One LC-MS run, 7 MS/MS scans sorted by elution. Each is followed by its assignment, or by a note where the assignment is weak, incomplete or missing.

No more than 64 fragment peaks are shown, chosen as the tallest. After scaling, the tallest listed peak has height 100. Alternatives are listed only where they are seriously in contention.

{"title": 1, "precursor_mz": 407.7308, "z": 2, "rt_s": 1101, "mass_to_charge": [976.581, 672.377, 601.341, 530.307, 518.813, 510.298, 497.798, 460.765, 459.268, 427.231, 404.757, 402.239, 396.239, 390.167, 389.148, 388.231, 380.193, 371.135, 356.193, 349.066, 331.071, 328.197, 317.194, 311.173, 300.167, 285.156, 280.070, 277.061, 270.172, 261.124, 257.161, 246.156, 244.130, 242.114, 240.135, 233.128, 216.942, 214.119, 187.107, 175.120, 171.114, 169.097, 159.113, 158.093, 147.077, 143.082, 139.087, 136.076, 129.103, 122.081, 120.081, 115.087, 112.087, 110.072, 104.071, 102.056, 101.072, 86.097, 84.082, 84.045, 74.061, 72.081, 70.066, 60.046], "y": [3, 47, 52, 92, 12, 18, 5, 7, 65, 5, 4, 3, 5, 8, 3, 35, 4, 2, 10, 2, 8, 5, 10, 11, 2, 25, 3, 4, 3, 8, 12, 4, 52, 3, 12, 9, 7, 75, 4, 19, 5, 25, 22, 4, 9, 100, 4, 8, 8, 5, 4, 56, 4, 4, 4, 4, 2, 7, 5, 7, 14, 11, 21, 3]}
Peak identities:
imm(R-NH3)	112.09
a2	115.09
b2	143.08
y1-NH3	158.09
y1	175.12
b3	214.12
y2	246.16
a4	257.16
b4	285.16
y3-NH3	300.17
y3	317.19
a5	328.20
b5	356.19
y4	388.23
b6	427.23
y5	459.27
y6	530.31
y7	601.34
y8	672.38
Putative peptide: AAAAAAAAAR
Estimated confidence: firm
Chemical formula: C33H59N13O11; Theoretical neutral mass: 813.4457 Da; Bond coverage: 8 of 9

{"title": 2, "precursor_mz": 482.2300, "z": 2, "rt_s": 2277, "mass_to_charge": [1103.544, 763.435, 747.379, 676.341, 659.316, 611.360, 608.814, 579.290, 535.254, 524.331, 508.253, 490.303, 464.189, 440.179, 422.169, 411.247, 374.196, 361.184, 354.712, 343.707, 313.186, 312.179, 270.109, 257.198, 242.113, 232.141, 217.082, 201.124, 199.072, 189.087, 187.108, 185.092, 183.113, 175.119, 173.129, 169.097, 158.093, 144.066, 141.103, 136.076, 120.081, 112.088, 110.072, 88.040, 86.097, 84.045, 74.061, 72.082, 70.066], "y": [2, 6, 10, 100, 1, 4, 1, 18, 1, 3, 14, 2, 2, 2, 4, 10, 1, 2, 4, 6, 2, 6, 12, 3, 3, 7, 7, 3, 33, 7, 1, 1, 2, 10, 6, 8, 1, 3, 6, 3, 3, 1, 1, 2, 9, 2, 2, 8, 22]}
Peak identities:
imm(P)	70.07
imm(T)	74.06
imm(E-H2O)	84.05
a1	88.04
imm(R-NH3)	112.09
imm(F)	120.08
int(AP-CO)	141.10
y1-NH3	158.09
int(AP)	169.10
y1	175.12
a2	189.09
b2-H2O	199.07
b2	217.08
y2	232.14
b3-H2O	270.11
y3	361.18
y7++	374.20
y4	508.25
y5	579.29
y6-NH3	659.32
y6	676.34
y7	747.38
Putative peptide: DTAPAFEGR
Estimated confidence: firm
Chemical formula: C41H62N12O15; Theoretical neutral mass: 962.4458 Da; Bond coverage: 7 of 8

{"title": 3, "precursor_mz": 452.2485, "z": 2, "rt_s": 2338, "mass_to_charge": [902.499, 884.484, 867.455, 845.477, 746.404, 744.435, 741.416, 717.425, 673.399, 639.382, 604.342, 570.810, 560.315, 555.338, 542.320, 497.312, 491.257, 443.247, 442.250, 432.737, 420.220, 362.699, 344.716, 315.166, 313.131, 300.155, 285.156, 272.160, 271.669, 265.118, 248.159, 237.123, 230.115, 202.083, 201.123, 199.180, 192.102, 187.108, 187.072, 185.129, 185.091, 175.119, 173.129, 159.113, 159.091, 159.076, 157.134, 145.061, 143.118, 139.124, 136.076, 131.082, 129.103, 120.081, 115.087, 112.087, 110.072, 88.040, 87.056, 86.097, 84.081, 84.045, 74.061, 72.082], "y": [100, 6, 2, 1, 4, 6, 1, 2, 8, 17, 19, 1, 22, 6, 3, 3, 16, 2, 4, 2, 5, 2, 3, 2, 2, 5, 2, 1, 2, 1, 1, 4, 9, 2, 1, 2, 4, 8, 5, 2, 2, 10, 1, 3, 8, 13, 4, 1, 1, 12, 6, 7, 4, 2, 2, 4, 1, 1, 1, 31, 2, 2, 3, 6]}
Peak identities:
imm(L/I)	86.10
a1	88.04
imm(R-NH3)	112.09
a2	159.08
y1	175.12
b2	187.07
a3	272.16
b3	300.16
y4	420.22
prec-H2O++	443.25
y5	491.26
y6	604.34
y7	717.43
Putative peptide: DAILASSAR
Estimated confidence: fair

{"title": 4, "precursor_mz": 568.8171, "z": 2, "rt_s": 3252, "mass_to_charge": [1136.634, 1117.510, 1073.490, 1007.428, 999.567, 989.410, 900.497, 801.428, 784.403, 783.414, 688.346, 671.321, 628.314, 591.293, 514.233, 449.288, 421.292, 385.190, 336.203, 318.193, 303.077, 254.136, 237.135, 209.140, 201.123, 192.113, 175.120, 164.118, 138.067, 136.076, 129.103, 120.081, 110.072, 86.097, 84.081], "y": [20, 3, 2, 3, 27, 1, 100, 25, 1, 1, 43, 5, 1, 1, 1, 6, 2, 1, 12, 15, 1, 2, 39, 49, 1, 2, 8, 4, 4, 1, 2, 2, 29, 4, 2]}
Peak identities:
imm(L/I)	86.10
imm(H)	110.07
y1	175.12
a2	209.14
b2	237.14
b3-H2O	318.19
b3	336.20
int(PGMV)	385.19
a4	421.29
b4	449.29
int(PGMVE)	514.23
y5	591.29
y6-NH3	671.32
y6	688.35
y7-H2O	783.41
y7-NH3	784.40
y7	801.43
y8	900.50
y9	999.57
prec	1136.63
Putative peptide: HVVLPGMVER
Estimated confidence: firm
Chemical formula: C50H85N15O13S; Theoretical neutral mass: 1135.6172 Da; Bond coverage: 6 of 9; Species: Homo sapiens

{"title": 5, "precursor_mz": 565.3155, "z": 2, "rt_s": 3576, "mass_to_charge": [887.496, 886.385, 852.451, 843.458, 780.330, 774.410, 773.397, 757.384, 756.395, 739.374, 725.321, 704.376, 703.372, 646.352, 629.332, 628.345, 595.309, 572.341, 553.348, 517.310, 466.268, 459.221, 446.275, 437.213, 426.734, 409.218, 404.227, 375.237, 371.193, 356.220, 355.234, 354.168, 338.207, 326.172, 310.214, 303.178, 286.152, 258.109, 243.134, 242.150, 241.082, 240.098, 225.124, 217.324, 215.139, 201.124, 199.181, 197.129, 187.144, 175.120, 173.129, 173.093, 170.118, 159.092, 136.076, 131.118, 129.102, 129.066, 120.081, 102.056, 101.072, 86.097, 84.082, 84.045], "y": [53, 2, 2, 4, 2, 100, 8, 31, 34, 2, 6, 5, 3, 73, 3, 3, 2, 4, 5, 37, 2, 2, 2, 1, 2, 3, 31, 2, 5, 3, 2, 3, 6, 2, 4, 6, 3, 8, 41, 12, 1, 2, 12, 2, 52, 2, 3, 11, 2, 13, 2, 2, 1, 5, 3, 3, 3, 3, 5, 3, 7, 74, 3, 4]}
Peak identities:
imm(E-H2O)	84.05
imm(L/I)	86.10
imm(Q)	101.07
a1	102.06
y1	175.12
a2	215.14
b2-H2O	225.12
int(QE-H2O)	240.10
int(IQ)	242.15
b2	243.13
int(QE)	258.11
y2-NH3	286.15
y2	303.18
b3-H2O	338.21
int(LIQ)	355.23
b3	356.22
int(IQE)	371.19
y3	404.23
b4-H2O	466.27
y4	517.31
b5-H2O	595.31
y5-H2O	628.35
y5-NH3	629.33
y5	646.35
y6-H2O	756.40
y6-NH3	757.38
y6	774.41
y7	887.50
Putative peptide: ELIQEITQR
Estimated confidence: firm
Chemical formula: C48H84N14O17; Theoretical neutral mass: 1128.6139 Da; Bond coverage: 7 of 8; Species: Homo sapiens

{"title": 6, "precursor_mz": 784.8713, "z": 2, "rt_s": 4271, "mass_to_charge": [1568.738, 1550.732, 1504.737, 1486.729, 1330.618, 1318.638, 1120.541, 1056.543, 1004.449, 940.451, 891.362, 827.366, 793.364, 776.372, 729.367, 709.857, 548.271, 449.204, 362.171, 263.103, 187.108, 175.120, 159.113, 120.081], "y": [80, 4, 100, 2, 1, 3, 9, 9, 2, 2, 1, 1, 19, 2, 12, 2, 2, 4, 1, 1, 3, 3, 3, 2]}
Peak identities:
imm(F)	120.08
a2	159.11
y1	175.12
b2	187.11
b4	449.20
b5	548.27
y6-CH4SO	729.37
y6	793.36
y7-NH3	891.36
y8-NH3	1004.45
y9-CH4SO	1056.54
y9	1120.54
y11-CH4SO	1318.64
prec	1568.74
Putative peptide: SVFDVLDGEEM(ox)RR
Estimated confidence: good
Chemical formula: C65H105N19O24S; Theoretical neutral mass: 1567.7301 Da; Bond coverage: 5 of 12; Species: Homo sapiens

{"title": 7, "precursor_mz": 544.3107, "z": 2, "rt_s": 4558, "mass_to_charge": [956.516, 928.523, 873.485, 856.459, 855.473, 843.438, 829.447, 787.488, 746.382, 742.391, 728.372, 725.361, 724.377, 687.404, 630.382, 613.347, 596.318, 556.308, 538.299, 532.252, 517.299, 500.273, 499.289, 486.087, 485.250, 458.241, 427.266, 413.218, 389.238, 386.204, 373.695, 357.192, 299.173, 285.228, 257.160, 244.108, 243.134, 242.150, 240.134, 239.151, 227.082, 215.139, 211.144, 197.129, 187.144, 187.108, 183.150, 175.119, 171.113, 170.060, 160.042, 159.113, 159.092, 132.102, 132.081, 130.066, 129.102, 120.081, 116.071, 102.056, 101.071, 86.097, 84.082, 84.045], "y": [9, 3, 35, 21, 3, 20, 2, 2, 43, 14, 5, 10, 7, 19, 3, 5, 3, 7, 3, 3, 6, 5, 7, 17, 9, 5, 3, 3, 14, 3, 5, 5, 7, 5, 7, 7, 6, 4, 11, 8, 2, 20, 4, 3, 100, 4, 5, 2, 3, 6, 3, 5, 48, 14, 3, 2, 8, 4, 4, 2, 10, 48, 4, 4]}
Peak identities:
imm(L/I)	86.10
y1	132.10
int(PL-CO)	183.15
a2	187.14
b2-H2O	197.13
int(PL)	211.14
b2	215.14
b6++	373.70
b7-H2O++	413.22
int(RYPD)	532.25
b5-H2O	613.35
b6-H2O	728.37
b6	746.38
b7	843.44
y7-H2O	855.47
y7-NH3	856.46
y7	873.49
a8	928.52
b8	956.52
Putative peptide: TIRYPDPLI
Estimated confidence: tentative

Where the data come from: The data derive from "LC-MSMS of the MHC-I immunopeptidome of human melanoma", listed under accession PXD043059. The sample was obtained from Homo sapiens. The sample: extract: MHC class I immunoprecipitated peptides. No enzymatic digestion preceded the measurement of these peptides. Recorded on orbitrap.